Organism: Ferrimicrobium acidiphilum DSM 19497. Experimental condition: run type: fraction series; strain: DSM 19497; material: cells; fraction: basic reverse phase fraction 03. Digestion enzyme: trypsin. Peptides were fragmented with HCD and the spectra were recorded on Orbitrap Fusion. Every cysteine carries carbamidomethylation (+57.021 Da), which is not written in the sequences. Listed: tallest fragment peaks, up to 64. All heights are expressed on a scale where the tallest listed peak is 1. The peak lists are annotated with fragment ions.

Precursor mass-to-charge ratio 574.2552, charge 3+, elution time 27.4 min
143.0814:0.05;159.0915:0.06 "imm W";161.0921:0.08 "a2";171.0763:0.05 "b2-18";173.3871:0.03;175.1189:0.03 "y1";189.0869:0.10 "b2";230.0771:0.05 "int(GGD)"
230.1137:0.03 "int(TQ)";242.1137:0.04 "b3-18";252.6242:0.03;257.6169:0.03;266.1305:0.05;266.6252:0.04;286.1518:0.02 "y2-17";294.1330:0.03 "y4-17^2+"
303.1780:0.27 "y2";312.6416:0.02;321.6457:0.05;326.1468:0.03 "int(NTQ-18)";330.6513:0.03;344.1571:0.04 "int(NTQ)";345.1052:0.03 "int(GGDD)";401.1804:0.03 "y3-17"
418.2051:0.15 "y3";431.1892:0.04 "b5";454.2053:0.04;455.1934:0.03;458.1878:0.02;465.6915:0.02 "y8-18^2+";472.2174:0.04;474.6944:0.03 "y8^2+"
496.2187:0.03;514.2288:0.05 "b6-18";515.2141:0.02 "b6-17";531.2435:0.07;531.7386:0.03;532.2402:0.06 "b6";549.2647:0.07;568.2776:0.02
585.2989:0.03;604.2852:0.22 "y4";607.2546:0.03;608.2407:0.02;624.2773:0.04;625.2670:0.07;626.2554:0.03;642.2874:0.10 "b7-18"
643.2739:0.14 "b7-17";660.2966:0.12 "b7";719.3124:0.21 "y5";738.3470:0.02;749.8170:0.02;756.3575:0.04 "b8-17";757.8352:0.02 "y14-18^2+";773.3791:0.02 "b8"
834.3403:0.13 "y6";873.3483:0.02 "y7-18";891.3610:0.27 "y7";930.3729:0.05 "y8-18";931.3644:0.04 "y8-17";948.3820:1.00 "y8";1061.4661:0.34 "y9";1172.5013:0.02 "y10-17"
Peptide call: STAGNTQLGGDDWDQR
How sure: 99%
Mods: none; Chemical formula: C69H105N23O29; Calculated monoisotopic mass: 1719.7449 Da; Explained intensity: 81%; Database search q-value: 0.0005; Source protein: Chaperone protein DnaK (dnaK, A0A0D8FY77); Protein positions: 192-207; Taxon: Ferrimicrobium acidiphilum